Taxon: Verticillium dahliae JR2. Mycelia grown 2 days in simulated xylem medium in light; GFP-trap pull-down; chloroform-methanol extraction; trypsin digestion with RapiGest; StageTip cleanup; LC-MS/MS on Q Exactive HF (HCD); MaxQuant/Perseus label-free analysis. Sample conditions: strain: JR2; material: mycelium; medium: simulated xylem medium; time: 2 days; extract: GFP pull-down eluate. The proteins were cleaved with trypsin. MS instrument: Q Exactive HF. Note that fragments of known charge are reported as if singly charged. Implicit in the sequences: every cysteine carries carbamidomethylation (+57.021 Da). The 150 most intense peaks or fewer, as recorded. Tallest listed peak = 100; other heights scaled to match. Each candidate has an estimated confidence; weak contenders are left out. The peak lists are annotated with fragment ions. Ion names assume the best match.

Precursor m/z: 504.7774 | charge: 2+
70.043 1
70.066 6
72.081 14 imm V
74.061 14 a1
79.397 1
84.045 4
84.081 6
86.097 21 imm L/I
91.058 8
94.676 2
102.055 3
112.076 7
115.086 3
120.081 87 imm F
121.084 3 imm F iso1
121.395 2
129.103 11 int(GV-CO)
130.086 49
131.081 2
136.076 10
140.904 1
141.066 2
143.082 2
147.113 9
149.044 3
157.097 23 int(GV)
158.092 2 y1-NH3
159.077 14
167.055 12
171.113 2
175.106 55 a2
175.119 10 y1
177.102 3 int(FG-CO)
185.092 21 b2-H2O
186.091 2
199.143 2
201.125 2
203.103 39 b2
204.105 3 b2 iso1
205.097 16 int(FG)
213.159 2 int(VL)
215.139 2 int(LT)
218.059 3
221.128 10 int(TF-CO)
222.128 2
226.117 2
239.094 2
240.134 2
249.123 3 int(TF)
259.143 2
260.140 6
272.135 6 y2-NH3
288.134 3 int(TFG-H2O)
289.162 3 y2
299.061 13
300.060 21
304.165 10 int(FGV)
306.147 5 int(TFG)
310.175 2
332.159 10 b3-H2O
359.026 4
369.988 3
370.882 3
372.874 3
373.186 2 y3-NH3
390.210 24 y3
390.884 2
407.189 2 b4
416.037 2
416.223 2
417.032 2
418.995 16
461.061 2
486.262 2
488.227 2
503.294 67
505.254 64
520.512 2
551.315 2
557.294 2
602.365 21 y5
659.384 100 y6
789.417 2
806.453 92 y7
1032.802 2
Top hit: TTFGVLTNR [firm, 99%]
Monoisotopic mass: 1007.5400 Da
Precursor error: +0.3 ppm
Bond coverage: 6 of 8
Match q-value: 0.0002
Protein match: Endonuclease/exonuclease/phosphatase domain-containing protein (BJF96_g9246, A0A2J8FC20)
Species: Verticillium dahliae
Measured neutral mass: 1007.540 Da
Stretches of unproven order: V5-L6